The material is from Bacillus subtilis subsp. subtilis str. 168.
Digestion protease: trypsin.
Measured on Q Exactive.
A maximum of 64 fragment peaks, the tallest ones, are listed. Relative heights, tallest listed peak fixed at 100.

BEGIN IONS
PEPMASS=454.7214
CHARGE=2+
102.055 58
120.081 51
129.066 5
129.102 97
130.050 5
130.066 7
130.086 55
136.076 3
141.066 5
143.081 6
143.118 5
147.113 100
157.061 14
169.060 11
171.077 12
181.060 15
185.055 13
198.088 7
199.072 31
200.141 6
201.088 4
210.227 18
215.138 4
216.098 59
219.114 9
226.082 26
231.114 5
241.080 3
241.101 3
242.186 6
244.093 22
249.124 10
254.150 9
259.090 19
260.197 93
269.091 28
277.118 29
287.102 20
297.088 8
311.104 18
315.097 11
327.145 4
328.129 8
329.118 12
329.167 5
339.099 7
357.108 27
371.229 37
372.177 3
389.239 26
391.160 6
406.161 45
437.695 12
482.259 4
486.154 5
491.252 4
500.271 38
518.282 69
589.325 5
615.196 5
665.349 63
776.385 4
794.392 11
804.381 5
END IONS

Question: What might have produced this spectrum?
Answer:
1) NEFEEIK (prob. 99%)

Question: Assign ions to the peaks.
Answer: y1 (147.113) | y2 (260.197) | y3 (389.239) | y4 (518.282) | y5 (665.349) | y6 (794.392) | b2 (244.093) | b3 (391.160) | y1-H2O (129.102) | y1-NH3 (130.086) | y2-H2O (242.186) | y3-H2O (371.229) | y4-H2O (500.271) | y6-H2O (776.385) | b2-H2O (226.082) | a2 (216.098) | internal-EE-H2O (241.080) | internal-EF-CO (249.124) | internal-EE (259.090) | internal-EF (277.118) | internal-EEI (372.177) | internal-EFE (406.161) | immonium E (102.055) | immonium F (120.081)